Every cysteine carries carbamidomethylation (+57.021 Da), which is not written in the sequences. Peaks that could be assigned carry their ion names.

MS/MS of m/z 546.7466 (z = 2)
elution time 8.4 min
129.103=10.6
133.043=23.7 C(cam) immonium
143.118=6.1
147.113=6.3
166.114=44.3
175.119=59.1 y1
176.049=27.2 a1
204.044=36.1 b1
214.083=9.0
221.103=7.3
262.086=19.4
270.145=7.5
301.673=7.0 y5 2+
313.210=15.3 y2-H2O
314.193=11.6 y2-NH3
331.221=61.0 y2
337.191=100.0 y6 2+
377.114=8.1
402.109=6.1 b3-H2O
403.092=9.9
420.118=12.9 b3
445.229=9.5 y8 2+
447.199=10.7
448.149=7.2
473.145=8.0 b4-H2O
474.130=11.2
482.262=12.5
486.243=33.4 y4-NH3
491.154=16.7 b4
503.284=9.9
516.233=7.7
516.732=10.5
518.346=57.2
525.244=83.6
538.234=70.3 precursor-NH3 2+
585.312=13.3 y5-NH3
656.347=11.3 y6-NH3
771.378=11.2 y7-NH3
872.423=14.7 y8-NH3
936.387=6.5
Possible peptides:
  (+43.01)-CTDAVGDRR: 0.90
Mods: carbamylation on the N-terminus
Precursor error: +0.8 ppm
Explained intensity: 61%
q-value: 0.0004
Protein match: Complement component C9 (C9, P02748)
Location: 78-86
Taxon: Homo sapiens
Measured neutral mass: 1091.479 Da

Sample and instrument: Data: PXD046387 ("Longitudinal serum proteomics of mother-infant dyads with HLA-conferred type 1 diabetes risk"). This sample is of Homo sapiens origin. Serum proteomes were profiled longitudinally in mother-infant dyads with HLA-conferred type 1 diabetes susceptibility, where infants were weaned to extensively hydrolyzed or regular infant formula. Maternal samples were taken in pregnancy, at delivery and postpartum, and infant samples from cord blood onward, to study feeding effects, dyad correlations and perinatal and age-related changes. The sample: material: serum; clinical group: HLA-conferred type 1 diabetes risk; time: time of delivery. Protein digestion was performed with trypsin. Instrument used: Q Exactive HF. Fragmentation used: HCD.